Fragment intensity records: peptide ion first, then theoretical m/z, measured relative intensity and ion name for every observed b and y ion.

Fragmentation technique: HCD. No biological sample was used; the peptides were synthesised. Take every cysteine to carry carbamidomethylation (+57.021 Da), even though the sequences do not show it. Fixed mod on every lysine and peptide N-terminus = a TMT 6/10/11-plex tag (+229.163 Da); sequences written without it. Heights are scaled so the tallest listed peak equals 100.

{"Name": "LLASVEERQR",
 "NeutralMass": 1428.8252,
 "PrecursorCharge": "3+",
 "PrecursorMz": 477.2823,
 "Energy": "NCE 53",
 "mz_values": [175.1190,230.1430,294.6642,303.1775,343.2543,456.3383,459.2786,527.3754,614.4075],
 "intensity_values": [50,9,7,24,100,51,1,23,7],
 "ion": ["y1","y3^2+","y4^2+","y2","b1","b2","y3","b3","b4"]}

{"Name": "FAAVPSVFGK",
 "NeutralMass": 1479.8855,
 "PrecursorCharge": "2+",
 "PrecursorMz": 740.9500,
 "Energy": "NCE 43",
 "mz_values": [376.2757,377.2386,433.2972,448.2757,519.3129,580.3656,618.3813,679.4340,766.4661,802.4661,863.5188,962.5872,1033.6244,1104.6615],
 "intensity_values": [12,32,24,62,100,22,34,7,5,3,45,3,2,2],
 "ion": ["y1","b1","y2","b2","b3","y3","b4","y4","y5","b6","y6","y7","y8","y9"]}

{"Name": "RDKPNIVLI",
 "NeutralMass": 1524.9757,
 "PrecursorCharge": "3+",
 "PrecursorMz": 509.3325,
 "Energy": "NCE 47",
 "mz_values": [132.1019,193.6393,245.1860,251.1528,344.2544,429.7817,478.3081,501.2982,535.3296,591.8716,641.4058,1069.6519],
 "intensity_values": [9,2,7,9,4,7,4,16,100,13,1,4],
 "ion": ["y1","b1^2+","y2","b2^2+","y3","b3^2+","b4^2+","b2","b5^2+","b6^2+","b7^2+","b5"]}

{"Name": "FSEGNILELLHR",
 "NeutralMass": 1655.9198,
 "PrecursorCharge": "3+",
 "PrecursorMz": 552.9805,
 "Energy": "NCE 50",
 "mz_values": [156.5926,175.1190,312.1779,377.2386,425.2619,464.2707,538.3460,593.3132,650.3347,667.3886,764.3776,780.4727,877.4617,893.5567],
 "intensity_values": [4,100,27,68,20,57,29,70,81,26,99,13,5,1],
 "ion": ["y2^2+","y1","y2","b1","y3","b2","y4","b3","b4","y5","b5","y6","b6","y7"]}

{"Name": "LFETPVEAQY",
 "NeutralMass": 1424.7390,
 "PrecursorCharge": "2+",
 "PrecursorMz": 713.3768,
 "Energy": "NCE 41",
 "mz_values": [182.0812,310.1397,343.2543,490.3227,619.3653,720.4130,817.4657,916.5341,1045.5768,1116.6139],
 "intensity_values": [10,2,26,25,70,100,6,22,11,1],
 "ion": ["y1","y2","b1","b2","b3","b4","b5","b6","b7","b8"]}

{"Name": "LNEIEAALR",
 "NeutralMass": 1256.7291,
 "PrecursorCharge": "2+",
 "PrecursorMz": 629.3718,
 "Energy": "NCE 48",
 "mz_values": [175.1190,288.2030,343.2543,359.2401,401.2269,430.2773,457.2972,586.3398,672.4039,699.4238,801.4465,828.4664,899.5035,915.4894,970.5406],
 "intensity_values": [100,9,28,7,3,38,27,95,18,34,5,53,23,9,4],
 "ion": ["y1","y2","b1","y3","y7^2+","y4","b2","b3","y6","b4","y7","b5","b6","y8","b7"]}

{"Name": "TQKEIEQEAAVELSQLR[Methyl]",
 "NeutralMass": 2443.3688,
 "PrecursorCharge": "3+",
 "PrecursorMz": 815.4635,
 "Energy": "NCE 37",
 "mz_values": [189.1346,302.2187,331.2179,408.7708,430.2773,473.2921,517.3093,529.8342,594.3555,630.3933,658.3847,722.9060,750.4069,758.4246,759.4359,793.9431,843.4774,858.5043,907.9987,929.5414,945.5770,964.5406,993.5571,1000.5786,1008.0567,1057.5864,1072.0859,1128.6281,1129.6212,1187.7036,1257.6797,1315.7622,1386.7223,1444.8048,1499.8064,1515.8419,1628.8490],
 "intensity_values": [67,8,19,13,6,97,19,48,90,35,64,100,3,83,56,87,28,30,34,37,6,5,3,35,2,5,3,2,20,5,14,2,14,1,6,2,3],
 "ion": ["y1","y2","b1","b3^2+","y3","b4^2+","y4","b5^2+","b6^2+","y5","b7^2+","b8^2+","y13^2+","b9^2+","y6","b10^2+","b11^2+","y7","b12^2+","y8","b4","b13^2+","y15^2+","y9","b14^2+","y16^2+","b15^2+","b16^2+","y10","b6","y11","b7","y12","b8","y13","b9","y14"]}

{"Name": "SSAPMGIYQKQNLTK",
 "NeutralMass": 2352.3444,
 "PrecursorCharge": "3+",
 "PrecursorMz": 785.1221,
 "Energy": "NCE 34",
 "mz_values": [317.2022,376.2757,404.2343,475.2714,477.3234,572.3242,590.4075,595.3871,659.4164,703.3646,704.4504,740.9481,760.3861,797.4901,825.4579,826.0008,832.5090,873.4702,882.4794,891.5211,939.0214,940.0474,975.5660,989.5452,1019.0820,1036.5334,1164.5920,1189.7668,1317.8254,1480.8888],
 "intensity_values": [44,76,71,100,44,10,26,10,12,19,37,26,60,7,19,17,31,42,27,11,8,52,10,5,9,20,11,11,7,6],
 "ion": ["b1","y1","b2","b3","y2","b4","y3","y6^2+","y7^2+","b5","y4","y8^2+","b6","y9^2+","b11^2+","y10^2+","y5","b7","b12^2+","y11^2+","b13^2+","y12^2+","y13^2+","b14^2+","y14^2+","b8","b9","y6","y7","y8"]}

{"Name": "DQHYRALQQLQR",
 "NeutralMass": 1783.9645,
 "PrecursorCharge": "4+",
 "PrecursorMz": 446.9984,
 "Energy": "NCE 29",
 "mz_values": [175.1190,208.6344,303.1775,305.6609,310.4979,334.1769,345.1971,371.8716,387.1926,414.5578,416.2616,438.2459,457.2440,465.2432,473.2557,480.9321,500.7617,506.8042,544.3202,557.3038,588.3358,610.3146,621.3331,656.8653,672.3787,685.3624,741.9044],
 "intensity_values": [23,4,43,11,4,6,100,10,3,37,56,16,14,6,32,5,11,11,38,42,43,4,48,5,6,18,1],
 "ion": ["y1","y3^2+","y2","b3^2+","b5^3+","b6^3+","b1","b7^3+","b4^2+","b8^3+","y3","y10^3+","b9^3+","b5^2+","b2","y11^3+","b6^2+","y8^2+","y4","b7^2+","y9^2+","b3","b8^2+","y10^2+","y5","b9^2+","b10^2+"]}